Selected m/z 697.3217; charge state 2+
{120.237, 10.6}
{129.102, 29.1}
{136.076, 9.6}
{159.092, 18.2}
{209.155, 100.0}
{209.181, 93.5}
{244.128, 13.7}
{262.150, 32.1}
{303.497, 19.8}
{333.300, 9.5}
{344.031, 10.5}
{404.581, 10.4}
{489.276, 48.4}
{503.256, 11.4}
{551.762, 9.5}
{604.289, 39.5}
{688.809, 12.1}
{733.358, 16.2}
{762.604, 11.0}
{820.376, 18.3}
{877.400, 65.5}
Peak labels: 262.150: y2 +SR, 489.276: y4 +NL, 820.376: y7 +SEN(deam), 877.400: y8 +G, 503.256: y9++ +K, 551.762: y10-H2O++, 688.809: prec-NH3++, 244.128: internal DK, 159.092: W immonium
Interpretation: WSDKGSEN(deam)NLSR
Estimated confidence: 90%
Next best: WSDKGSENN(deam)LSR (5%)
These differ only in where the modification sits.
Monoisotopic mass: 1392.6270 Da
Precursor mass error: +1.3 ppm
Neutral mass: 1392.629 Da

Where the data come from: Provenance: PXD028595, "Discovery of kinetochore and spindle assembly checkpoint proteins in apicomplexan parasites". The specimen is from Plasmodium berghei anka. Sample details: strain: ANKA; extract: immunoprecipitation (on-bead digest). Recorded on Q Exactive HF.